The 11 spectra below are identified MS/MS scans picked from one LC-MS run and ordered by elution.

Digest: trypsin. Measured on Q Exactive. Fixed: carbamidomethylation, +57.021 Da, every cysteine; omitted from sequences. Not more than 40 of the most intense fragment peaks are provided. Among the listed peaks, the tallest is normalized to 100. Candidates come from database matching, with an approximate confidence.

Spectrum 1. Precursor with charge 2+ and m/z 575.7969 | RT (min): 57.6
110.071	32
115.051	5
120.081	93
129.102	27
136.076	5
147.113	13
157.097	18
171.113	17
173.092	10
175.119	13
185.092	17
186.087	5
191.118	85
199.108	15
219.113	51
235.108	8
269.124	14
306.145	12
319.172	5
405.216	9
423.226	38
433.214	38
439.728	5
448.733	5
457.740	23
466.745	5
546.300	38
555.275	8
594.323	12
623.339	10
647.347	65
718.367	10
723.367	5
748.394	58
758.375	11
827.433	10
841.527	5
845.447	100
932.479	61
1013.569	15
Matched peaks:
F immonium	120.08
int(SP-CO)	157.10
int(PT-CO)	171.11
y1	175.12
int(SP)	185.09
a2	191.12
int(PT)	199.11
b2	219.11
int(FS)	235.11
b3	306.15
y3	319.17
y8^2+	423.23
y4	433.21
y9-H2O^2+	457.74
y9^2+	466.75
y5	546.30
y6	647.35
y7	748.39
y8-H2O	827.43
y8	845.45
y9	932.48
ID: AFSPTTINSGR
Confidence: almost certain, 99%

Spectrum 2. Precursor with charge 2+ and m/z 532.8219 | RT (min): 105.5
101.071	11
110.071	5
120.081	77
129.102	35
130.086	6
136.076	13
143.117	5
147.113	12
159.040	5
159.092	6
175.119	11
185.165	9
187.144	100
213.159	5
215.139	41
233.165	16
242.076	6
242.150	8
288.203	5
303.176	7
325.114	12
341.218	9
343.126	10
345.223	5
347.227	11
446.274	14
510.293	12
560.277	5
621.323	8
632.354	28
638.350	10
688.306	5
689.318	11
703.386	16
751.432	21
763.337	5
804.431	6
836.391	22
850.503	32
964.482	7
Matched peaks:
Q immonium	101.07
y1-H2O	129.10
y1-NH3	130.09
Y immonium	136.08
y1	147.11
int(LV-CO)	185.17
a2	187.14
int(LV)	213.16
b2	215.14
int(LQ)	242.15
int(VLQ)	341.22
y3	347.23
y4	510.29
y5-NH3	621.32
y5	638.35
y6	751.43
y7	850.50
ID: TLVLQYSIK
Confidence: almost certain, 99%

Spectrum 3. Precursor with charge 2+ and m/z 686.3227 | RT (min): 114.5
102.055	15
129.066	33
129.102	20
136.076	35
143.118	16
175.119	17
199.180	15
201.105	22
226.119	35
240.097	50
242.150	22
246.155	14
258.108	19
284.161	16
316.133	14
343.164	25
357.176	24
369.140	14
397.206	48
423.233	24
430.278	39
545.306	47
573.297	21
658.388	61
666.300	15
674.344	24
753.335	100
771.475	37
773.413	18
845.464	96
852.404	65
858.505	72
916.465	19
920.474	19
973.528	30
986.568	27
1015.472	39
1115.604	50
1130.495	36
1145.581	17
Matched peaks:
b2	129.07
Y immonium	136.08
y1	175.12
b3	242.15
b4	357.18
y5	666.30
y6	753.34
y7	852.40
y8	1015.47
y9	1130.50
ID: AGLDYVSCSPFR
Confidence: almost certain, 99%
Apparently also in the isolation window: EQEQSLIDAIAR/2 at m/z 686.86, with y2 246.16, b2 258.11, y4 430.28, y5 545.31, y6 658.39, y7 771.48, y8 858.51, y9 986.57, y10 1115.60

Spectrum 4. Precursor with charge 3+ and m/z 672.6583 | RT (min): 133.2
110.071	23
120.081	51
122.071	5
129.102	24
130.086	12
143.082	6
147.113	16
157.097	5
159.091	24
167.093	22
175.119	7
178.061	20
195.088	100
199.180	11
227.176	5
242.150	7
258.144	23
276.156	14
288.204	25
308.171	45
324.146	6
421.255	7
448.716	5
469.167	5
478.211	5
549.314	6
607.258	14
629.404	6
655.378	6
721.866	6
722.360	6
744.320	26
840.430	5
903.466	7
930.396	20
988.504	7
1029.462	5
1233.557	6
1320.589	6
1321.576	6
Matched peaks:
H immonium	110.07
F immonium	120.08
y1-H2O	129.10
y1-NH3	130.09
y1	147.11
W immonium	159.09
a2	167.09
b2	195.09
int(IL-CO)	199.18
int(IL)	227.18
int(LQ)	242.15
y2-H2O	258.14
y2	276.16
b3	308.17
int(WH)	324.15
b4	421.26
int(HESD)	469.17
y4	478.21
b5	549.31
y5	607.26
y6	744.32
b8	840.43
y7	930.40
y8	1029.46
y10	1233.56
y11	1320.59
ID: GHILQFSGFVWHESDEK
Confidence: almost certain, 99%

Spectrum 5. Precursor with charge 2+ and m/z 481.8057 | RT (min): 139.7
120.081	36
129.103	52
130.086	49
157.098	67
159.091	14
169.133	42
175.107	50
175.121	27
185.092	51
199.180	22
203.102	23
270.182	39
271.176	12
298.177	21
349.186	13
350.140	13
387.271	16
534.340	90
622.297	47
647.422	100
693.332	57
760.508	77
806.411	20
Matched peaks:
F immonium	120.08
a2	175.11
y1	175.12
b2-H2O	185.09
b2	203.10
y2-NH3	271.18
b3-H2O	298.18
y3	387.27
y4	534.34
y5	647.42
y6	760.51
ID: TTLLFVIR
Confidence: almost certain, 99%

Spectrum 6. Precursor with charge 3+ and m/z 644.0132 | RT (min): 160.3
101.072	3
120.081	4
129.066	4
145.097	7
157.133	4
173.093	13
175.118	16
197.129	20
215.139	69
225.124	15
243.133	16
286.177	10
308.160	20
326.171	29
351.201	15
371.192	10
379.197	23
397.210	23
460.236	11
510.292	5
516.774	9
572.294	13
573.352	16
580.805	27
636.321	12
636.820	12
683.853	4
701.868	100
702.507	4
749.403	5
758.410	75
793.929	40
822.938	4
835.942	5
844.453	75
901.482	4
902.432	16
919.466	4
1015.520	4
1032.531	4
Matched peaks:
Q immonium	101.07
int(TA-CO)	145.10
int(TA)	173.09
y1	175.12
a2	215.14
b2-H2O	225.12
b2	243.13
int(LTA)	286.18
b3-H2O	326.17
int(LEQ)	371.19
y6-H2O^2+	379.20
b4-H2O	397.21
y8^2+	460.24
b5-H2O	510.29
y9^2+	516.77
y10-NH3^2+	572.29
y4	573.35
y10^2+	580.81
y11-H2O^2+	636.32
y11-NH3^2+	636.82
y12^2+	701.87
y13-H2O^2+	749.40
y13^2+	758.41
y14^2+	793.93
y15-NH3^2+	835.94
y15^2+	844.45
y8-NH3	902.43
y8	919.47
y9-NH3	1015.52
y9	1032.53
ID: ELTALLEQISGSDELRR
Confidence: almost certain, 99%

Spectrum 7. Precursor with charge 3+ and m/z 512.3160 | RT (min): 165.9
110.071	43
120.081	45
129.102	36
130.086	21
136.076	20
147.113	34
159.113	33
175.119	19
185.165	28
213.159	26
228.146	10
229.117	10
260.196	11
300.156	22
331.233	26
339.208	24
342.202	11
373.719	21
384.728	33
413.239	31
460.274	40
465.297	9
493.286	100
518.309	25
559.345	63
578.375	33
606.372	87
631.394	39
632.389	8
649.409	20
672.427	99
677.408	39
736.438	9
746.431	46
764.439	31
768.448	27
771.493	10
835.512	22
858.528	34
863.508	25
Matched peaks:
y1-H2O	129.10
y1-NH3	130.09
y1	147.11
int(VI-CO)	185.17
int(VI)	213.16
b2	228.15
int(VE)	229.12
y2	260.20
int(VEA)	300.16
y3	331.23
b7^2+	339.21
int(IVE)	342.20
b8-H2O^2+	373.72
int(IVEA)	413.24
y4	460.27
b5	493.29
y5	559.35
a6	578.38
b6	606.37
a7	649.41
y6	672.43
b7	677.41
b8-H2O	746.43
b8	764.44
y7	771.49
a9	835.51
y8	858.53
b9	863.51
ID: ARPPALASVIVEALK
Confidence: almost certain, 99%

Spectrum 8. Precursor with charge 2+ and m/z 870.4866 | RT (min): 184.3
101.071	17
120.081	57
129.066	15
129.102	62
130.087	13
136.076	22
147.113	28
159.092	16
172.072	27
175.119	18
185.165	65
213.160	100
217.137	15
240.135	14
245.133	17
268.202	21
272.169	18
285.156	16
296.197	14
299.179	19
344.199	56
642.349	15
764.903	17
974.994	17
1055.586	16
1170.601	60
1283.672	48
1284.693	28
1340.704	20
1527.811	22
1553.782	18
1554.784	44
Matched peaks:
F immonium	120.08
y1-H2O	129.10
y1-NH3	130.09
Y immonium	136.08
y1	147.11
a2	185.17
b2	213.16
int(ML-CO)	217.14
int(ML)	245.13
b3	344.20
y10^2+	642.35
y8	1055.59
y9	1170.60
y10	1283.67
y12	1527.81
ID: LVMLLDYEKFDLIK
Confidence: highly likely, 90%

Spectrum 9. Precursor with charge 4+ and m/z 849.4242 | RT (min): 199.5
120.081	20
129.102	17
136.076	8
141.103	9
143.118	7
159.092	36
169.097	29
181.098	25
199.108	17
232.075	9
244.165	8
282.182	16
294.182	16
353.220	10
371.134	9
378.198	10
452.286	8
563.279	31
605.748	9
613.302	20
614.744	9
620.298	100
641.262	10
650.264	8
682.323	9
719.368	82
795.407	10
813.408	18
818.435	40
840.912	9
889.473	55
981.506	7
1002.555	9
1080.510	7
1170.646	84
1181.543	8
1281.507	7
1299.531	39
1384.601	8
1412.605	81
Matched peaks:
y1-H2O	129.10
int(PA-CO)	141.10
W immonium	159.09
int(PA)	169.10
int(PT-H2O)	181.10
int(PT)	199.11
b2	232.08
int(ALP)	282.18
int(PAIA)	353.22
y4	378.20
int(PAIAV)	452.29
y6	563.28
b12-H2O^2+	605.75
int(PTLWD)	613.30
b12^2+	614.74
y7	620.30
b13-H2O^2+	641.26
b13^2+	650.26
y8	719.37
y9	818.44
y10	889.47
y11	1002.56
y13	1170.65
b13-H2O	1281.51
b13	1299.53
b14	1412.61
ID: ACTALGDHGEESALPTLWDSLPAIAVVGGQSSGK
Confidence: highly likely, 90%

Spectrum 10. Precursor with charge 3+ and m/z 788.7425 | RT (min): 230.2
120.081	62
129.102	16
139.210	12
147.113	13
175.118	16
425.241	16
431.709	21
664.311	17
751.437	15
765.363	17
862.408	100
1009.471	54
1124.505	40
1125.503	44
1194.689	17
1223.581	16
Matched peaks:
F immonium	120.08
y1	175.12
b4-H2O	425.24
y7^2+	431.71
y5	664.31
b7-H2O	751.44
y6	765.36
y7	862.41
y8	1009.47
y9	1124.51
y9 isotope	1125.50
y10	1223.58
ID: ESIILNVLSATVDFPTCESIR
Confidence: highly likely, 90%

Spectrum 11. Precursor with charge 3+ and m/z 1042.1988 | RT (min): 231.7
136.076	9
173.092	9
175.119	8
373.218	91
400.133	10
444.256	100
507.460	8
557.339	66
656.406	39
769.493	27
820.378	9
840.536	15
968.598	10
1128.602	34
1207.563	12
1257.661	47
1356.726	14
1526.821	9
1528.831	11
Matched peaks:
Y immonium	136.08
b2	173.09
y1	175.12
y3	373.22
y4	444.26
y5	557.34
y6	656.41
y7	769.49
y8	840.54
y9	968.60
b11	1207.56
y11	1257.66
y12	1356.73
y14	1526.82
ID: TATFCSGILQQLDYAVVECQALVLAPTR
Confidence: almost certain, 99%